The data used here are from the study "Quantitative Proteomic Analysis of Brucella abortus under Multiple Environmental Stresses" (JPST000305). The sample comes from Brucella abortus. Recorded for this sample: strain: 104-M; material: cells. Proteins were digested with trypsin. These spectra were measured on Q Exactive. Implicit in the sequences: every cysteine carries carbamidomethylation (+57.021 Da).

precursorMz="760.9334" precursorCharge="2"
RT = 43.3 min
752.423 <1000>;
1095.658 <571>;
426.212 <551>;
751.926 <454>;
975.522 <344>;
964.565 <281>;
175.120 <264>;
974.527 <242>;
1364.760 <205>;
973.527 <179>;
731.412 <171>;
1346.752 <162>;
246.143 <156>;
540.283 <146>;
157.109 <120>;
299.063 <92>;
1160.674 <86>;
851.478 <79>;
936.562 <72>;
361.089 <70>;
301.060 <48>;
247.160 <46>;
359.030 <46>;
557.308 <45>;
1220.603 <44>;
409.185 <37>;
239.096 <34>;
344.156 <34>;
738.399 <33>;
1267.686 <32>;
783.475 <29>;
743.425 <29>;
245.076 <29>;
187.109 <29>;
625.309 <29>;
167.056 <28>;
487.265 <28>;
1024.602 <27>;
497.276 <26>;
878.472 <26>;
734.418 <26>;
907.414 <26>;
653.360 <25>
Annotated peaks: 175.120 = y1 +R; 557.308 = y5; 783.475 = y7 +II; 1095.658 = y10 +AQI; 1364.760 = y13 +PGD; 426.212 = b4; 625.309 = b6 +AQ; 738.399 = b7 +I; 851.478 = b8 +I; 964.565 = b9 +I; 1160.674 = b11 +PV; 1346.752 = b13 +GE; 157.109 = y1-H2O; 344.156 = y3-NH3; 540.283 = y5-NH3; 653.360 = y6-NH3; 409.185 = b4-NH3; 936.562 = a9; 751.926 = precursor-H2O²⁺; 752.423 = precursor-NH3²⁺
Proposed sequence: RPGDAQIIIPVGER
Posterior probability: 0.99
Modifications: none
Monoisotopic mass: 1519.8471 Da
Precursor error: +3.4 ppm
Intensity explained: 70%
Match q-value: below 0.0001
From protein: Energy-dependent translational throttle protein EttA (ettA, Q57C54)
Protein positions: 299-312
Residues the ladder does not order: P2-D4, A5-Q6, P10-V11, G12-E13